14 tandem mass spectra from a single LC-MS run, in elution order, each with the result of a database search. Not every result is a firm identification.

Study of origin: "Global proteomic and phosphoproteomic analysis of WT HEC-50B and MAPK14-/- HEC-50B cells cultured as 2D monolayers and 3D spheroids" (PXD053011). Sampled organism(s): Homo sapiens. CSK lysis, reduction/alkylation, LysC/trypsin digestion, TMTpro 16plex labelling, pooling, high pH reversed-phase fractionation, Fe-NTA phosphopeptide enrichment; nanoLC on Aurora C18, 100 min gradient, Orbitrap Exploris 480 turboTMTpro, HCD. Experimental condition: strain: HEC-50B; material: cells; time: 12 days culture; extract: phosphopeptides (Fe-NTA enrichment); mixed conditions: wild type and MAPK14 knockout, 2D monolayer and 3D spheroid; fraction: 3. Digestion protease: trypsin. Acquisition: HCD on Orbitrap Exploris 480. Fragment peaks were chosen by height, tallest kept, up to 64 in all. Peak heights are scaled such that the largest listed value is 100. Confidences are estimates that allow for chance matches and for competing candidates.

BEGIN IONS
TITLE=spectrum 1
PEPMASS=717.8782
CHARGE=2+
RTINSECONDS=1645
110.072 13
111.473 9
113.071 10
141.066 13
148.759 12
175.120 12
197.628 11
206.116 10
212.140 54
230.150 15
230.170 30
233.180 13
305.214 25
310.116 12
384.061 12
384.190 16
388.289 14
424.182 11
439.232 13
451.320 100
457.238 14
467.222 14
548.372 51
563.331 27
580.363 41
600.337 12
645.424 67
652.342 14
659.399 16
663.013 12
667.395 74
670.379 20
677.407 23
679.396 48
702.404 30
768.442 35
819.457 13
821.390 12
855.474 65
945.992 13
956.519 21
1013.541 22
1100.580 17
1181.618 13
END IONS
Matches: none found

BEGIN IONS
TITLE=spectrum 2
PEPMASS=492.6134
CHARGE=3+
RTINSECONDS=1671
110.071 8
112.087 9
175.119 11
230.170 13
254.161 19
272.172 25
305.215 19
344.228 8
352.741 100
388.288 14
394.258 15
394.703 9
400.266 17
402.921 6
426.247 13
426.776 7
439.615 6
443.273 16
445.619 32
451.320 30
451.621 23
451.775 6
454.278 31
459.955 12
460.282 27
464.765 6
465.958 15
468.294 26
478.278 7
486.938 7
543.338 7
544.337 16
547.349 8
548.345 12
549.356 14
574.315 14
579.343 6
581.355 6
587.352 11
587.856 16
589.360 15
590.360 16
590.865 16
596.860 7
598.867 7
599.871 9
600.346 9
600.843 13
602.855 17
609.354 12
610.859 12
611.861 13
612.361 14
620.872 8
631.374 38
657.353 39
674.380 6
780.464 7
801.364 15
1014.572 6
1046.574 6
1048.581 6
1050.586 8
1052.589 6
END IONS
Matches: unknown

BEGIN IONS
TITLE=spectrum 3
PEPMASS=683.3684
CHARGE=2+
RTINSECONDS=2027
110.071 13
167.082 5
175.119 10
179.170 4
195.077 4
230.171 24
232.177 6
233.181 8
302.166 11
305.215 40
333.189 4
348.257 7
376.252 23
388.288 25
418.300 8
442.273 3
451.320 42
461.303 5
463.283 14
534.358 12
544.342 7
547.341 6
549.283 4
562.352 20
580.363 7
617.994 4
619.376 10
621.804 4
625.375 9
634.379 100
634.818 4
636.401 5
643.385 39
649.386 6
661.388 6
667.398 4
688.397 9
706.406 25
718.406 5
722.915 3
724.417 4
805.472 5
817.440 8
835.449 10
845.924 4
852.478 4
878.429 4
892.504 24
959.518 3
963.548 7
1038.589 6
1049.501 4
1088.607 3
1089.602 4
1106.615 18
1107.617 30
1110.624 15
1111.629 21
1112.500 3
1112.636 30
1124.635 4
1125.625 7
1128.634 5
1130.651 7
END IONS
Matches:
* (tmtpro)-ASVGS(ph)EK(tmtpro) (90%)
Protein match: Fibrosin-1-like protein (FBRSL1, Q9HCM7)
Location: 216-222
Ion assignments:
305.215 intact tag
348.257 a1
376.252 b1
451.320 y1
463.283 b2
534.358 a3
544.342 b3-H2O
562.352 b3
580.363 y2
619.376 b4
634.379 parent-H3PO4^2
649.386 y3-H3PO4
688.397 b5-H3PO4
706.406 y4-H3PO4
805.472 y5-H3PO4
817.440 b6-H3PO4
892.504 y6-H3PO4

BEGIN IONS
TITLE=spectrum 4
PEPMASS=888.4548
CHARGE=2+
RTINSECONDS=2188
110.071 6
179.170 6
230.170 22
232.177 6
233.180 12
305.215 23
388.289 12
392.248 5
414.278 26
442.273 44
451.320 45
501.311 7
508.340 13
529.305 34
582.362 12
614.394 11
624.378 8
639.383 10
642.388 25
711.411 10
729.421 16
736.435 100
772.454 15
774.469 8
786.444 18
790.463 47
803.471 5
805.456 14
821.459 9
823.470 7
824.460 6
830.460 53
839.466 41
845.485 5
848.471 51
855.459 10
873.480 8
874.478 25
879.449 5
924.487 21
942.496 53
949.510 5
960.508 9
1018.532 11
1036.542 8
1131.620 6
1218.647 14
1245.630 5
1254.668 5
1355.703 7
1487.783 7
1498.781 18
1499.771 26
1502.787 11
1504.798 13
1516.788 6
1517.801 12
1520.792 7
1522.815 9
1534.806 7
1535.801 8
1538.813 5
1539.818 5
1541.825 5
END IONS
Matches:
* (tmtpro)-HSLSGSS(ph)PGMK(tmtpro) (90%)
* (tmtpro)-HSLSGS(ph)SPGMK(tmtpro) (5%)
Protein match: Serine/arginine repetitive matrix protein 2 (SRRM2, Q9UQ35)
Location: 1457-1467
Ion assignments, assuming the first:
110.071 imm(H)
305.215 intact tag
414.278 a1
442.273 b1
451.320 y1
501.311 a2
529.305 b2
582.362 y2
614.394 a3
624.378 b3-H2O
639.383 y3
642.388 b3
711.411 b4-H2O
729.421 b4
736.435 y4
786.444 b5
805.456 y5-H3PO4
839.466 parent-H3PO4^2
845.485 a6
855.459 b6-H2O
873.480 b6
879.449 parent-H2O^2
942.496 b7-H3PO4
949.510 y7-H3PO4
1036.542 y8-H3PO4

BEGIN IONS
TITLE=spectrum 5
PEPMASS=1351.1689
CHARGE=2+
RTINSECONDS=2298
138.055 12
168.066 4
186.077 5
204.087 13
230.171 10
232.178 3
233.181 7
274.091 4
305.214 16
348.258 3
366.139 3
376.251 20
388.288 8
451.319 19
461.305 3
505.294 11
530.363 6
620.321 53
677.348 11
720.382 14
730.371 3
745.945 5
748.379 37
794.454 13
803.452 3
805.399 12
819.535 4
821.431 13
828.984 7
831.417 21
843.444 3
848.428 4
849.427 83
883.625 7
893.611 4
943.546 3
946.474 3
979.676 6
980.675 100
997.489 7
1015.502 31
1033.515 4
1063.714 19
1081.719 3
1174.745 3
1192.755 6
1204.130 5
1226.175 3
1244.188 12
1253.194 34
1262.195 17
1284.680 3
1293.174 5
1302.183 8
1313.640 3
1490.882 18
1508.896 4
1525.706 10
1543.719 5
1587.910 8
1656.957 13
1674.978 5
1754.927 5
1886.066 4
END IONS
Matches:
* (tmtpro)-AEDGATPS(ph)PSNET(ph)PK(tmtpro)K(tmtpro) (85%)
* (tmtpro)-AEDGATPS(ph)PS(ph)NETPK(tmtpro)K(tmtpro) (10%)
Protein match: Myristoylated alanine-rich C-kinase substrate (MARCKS, P29966)
Location: 138-153
Ion assignments, assuming the first:
305.214 intact tag
348.258 a1
376.251 b1
451.319 y1
505.294 b2
530.363 int PK(tmtpro)
620.321 b3
677.348 b4
720.382 a5
730.371 b5-H2O
745.945 y8-H3PO4^2
748.379 b5
821.431 a6
831.417 b6-H2O
849.427 b6
883.625 y2
946.474 b7
980.675 y3
1015.502 b8-H3PO4
1063.714 y4-H3PO4
1192.755 y5-H3PO4
1302.183 parent-H3PO4^2
1313.640 b11-H3PO4
1490.882 y8-H3PO4
1754.927 y10-H3PO4

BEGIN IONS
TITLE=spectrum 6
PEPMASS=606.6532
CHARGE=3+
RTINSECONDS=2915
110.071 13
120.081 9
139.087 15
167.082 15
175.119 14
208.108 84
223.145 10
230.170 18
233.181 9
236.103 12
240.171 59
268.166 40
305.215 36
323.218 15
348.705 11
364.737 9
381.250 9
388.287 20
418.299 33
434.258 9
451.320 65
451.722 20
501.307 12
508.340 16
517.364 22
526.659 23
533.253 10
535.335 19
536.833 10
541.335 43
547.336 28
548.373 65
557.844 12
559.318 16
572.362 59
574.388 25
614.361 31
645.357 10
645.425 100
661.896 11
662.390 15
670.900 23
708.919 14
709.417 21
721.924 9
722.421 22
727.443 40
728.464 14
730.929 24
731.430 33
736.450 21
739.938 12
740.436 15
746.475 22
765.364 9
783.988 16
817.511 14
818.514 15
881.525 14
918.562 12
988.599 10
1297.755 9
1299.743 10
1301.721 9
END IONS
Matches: no peptide assigned

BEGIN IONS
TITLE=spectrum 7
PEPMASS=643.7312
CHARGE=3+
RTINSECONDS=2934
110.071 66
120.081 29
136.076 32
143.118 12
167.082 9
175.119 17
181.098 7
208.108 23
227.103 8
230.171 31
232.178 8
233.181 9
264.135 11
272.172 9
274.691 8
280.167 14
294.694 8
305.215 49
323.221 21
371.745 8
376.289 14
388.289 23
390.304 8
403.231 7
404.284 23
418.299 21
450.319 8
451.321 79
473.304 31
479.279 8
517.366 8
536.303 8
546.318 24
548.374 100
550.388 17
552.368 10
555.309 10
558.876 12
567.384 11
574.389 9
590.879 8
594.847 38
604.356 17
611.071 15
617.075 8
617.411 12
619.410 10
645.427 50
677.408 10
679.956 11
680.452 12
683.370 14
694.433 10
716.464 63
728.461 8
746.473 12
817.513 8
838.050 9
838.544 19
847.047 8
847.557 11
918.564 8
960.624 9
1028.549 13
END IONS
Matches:
* (tmtpro)-VS(ph)PK(tmtpro)LAPPK(tmtpro) (85%)
Protein match: Neuron navigator 3 (NAV3, Q8IVL0)
Location: 442-450
Ion assignments:
274.691 y2^2
305.215 intact tag
323.221 y3^2
376.289 a1
404.284 b1
451.321 y1
473.304 b2-H3PO4
548.374 y2
611.071 parent-H3PO4^3
645.427 y3
679.956 y7^2
680.452 y7^2 13C
716.464 y4

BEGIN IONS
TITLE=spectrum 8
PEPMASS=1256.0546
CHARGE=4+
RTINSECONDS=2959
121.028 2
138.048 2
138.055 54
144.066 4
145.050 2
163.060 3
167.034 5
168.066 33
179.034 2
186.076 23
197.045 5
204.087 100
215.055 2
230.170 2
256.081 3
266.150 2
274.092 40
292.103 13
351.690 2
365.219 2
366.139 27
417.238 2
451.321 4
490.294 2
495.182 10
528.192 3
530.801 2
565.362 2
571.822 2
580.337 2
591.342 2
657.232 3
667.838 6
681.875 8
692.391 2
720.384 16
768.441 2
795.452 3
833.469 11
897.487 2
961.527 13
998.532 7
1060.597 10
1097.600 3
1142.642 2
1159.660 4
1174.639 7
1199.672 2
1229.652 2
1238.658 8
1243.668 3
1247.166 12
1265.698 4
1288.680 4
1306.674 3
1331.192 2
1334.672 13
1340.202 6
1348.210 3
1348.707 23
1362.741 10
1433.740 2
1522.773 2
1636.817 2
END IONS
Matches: not identified

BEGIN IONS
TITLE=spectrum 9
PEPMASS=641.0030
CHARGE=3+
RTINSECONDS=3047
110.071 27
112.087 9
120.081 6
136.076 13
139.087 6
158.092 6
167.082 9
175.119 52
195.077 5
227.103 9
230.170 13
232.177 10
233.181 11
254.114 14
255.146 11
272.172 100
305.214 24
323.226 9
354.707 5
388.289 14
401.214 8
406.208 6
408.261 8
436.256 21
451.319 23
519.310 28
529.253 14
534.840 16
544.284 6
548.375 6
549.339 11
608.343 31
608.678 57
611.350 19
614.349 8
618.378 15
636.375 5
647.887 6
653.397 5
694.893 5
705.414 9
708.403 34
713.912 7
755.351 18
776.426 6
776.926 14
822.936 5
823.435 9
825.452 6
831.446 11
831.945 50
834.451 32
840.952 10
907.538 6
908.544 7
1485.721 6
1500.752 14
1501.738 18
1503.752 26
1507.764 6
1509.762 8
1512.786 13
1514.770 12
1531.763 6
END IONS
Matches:
* (tmtpro)-MLSK(tmtpro)PEMGS(ph)PR (95%)
Protein match: Uncharacterized protein KIAA1671 (KIAA1671, Q9BY89)
Location: 358-368
Ion assignments:
112.087 imm(R-NH3)
158.092 y1-NH3
175.119 y1
255.146 y2-NH3
272.172 y2
305.214 intact tag
408.261 a1
436.256 b1
529.253 y5-H3PO4
534.840 b4^2
549.339 b2
608.343 parent-H3PO4^3
608.678 parent-H3PO4^3 13C
636.375 b3
647.887 b6^2
755.351 y7-H3PO4
776.426 b9-H3PO4^2

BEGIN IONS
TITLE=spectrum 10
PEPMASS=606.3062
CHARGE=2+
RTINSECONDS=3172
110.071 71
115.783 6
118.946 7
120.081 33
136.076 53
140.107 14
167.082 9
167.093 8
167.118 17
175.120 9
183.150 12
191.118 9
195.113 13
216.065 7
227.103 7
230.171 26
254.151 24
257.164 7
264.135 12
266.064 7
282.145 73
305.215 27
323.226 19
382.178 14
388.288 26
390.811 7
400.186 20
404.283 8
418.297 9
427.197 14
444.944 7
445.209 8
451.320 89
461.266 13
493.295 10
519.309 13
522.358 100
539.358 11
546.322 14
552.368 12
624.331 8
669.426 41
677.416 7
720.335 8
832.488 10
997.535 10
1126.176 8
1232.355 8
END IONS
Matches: unidentified

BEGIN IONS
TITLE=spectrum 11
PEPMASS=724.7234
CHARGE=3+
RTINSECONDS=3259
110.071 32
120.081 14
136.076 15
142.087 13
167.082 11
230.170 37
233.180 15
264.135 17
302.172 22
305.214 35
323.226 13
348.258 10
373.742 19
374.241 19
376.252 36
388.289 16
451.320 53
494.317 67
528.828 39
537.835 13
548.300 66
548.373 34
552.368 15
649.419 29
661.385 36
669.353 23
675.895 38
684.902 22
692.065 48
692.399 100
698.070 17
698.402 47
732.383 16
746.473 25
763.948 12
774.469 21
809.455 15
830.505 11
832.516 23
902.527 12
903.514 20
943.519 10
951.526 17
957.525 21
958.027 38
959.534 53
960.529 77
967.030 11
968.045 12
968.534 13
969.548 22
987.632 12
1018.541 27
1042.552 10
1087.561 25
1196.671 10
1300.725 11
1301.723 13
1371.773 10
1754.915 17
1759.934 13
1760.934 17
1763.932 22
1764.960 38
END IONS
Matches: unknown

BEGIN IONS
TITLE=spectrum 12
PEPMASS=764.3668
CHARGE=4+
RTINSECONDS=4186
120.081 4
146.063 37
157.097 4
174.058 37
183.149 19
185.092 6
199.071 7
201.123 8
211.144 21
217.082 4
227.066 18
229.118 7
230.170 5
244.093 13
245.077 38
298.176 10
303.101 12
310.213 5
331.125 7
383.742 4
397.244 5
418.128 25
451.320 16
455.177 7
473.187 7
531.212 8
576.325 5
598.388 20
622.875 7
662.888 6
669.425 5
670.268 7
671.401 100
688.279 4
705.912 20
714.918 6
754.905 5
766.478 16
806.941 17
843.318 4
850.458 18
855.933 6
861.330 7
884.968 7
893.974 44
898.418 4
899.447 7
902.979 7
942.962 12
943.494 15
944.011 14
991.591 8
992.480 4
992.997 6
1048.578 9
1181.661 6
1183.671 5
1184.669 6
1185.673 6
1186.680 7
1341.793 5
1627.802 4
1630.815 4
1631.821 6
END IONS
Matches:
* (ac)-MEDLDQSPLVSSSDS(ph)PPRPQPAFK(tmtpro) (95%)
Protein match: Reticulon-4 (RTN4, Q9NQC3)
Location: 1-24
Ion assignments:
120.081 imm(F)
146.063 a1
157.097 int SP-CO
174.058 b1
183.149 int PL-CO
185.092 int SP
201.123 int DL-CO
211.144 int PL
217.082 int ED-CO
227.066 int ED-H2O
229.118 int DL
244.093 int DQ
245.077 int ED
298.176 int SPL
303.101 b2
310.213 int PLV
331.125 int DQS
383.742 y4^2
397.244 int SPLV
418.128 b3
451.320 y1
473.187 int EDLD
531.212 b4
576.325 int PPRPQ
598.388 y2
622.875 y8^2
662.888 y9-NH3^2
669.425 y3
671.401 y9^2
705.912 y10-H3PO4^2
754.905 y10^2
766.478 y4
806.941 y12-H3PO4^2
843.318 b7-H2O
850.458 y13-H3PO4^2
855.933 y12^2
861.330 b7
893.974 y14-H3PO4^2
899.447 y13^2
942.962 y14^2
991.591 y6
1048.578 y17-H3PO4^2
1341.793 y9

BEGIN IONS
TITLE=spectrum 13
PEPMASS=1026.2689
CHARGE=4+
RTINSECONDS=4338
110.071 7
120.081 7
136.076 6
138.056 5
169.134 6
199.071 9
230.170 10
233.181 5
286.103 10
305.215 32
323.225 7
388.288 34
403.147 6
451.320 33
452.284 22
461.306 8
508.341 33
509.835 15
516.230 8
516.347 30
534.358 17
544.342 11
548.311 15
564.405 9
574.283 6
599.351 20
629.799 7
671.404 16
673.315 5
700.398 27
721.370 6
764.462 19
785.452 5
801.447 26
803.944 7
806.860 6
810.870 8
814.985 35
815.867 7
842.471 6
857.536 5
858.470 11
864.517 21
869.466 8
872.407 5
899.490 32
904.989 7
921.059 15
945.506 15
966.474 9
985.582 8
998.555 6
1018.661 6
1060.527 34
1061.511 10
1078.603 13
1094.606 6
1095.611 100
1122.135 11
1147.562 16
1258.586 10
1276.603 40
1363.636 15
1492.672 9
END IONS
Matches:
* (tmtpro)-FFTTGSDSESESS(ph)LSGEELVTK(tmtpro)PVGGNYGK(tmtpro) (45%)
* (tmtpro)-FFTTGSDSESES(ph)SLSGEELVTK(tmtpro)PVGGNYGK(tmtpro) (40%)
* (tmtpro)-FFTTGSDSESESSLS(ph)GEELVTK(tmtpro)PVGGNYGK(tmtpro) (10%)
Ion assignments, assuming the first:
120.081 imm(F)
136.076 imm(Y)
305.215 intact tag
403.147 int SGEE
451.320 y1
452.284 b1
508.341 y2
516.347 int TK(tmtpro)-H2O
534.358 int TK(tmtpro)
548.311 y8^2
599.351 b2
671.404 y3
700.398 b3
764.462 y9^2
785.452 y4
801.447 b4
814.985 y10^2
842.471 y5
858.470 b5
864.517 y11^2
899.490 y6
921.059 y12^2
945.506 b6
985.582 y13^2
998.555 y7
1060.527 b7
1095.611 y8
1122.135 y16^2
1147.562 b8
1258.586 b9-H2O
1276.603 b9
1363.636 b10
1492.672 b11

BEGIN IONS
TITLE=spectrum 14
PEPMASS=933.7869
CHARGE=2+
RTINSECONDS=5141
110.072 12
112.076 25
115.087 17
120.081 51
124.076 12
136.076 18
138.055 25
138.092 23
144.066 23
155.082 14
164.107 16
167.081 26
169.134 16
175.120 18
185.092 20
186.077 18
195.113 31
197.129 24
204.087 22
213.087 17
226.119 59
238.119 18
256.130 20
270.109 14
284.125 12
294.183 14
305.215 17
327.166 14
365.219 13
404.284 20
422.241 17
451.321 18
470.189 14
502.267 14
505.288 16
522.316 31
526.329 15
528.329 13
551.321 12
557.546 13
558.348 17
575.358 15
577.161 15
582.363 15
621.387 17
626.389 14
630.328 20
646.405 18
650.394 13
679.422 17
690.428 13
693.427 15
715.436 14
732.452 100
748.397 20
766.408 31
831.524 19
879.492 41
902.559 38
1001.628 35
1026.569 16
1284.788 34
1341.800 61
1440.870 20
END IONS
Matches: no confident match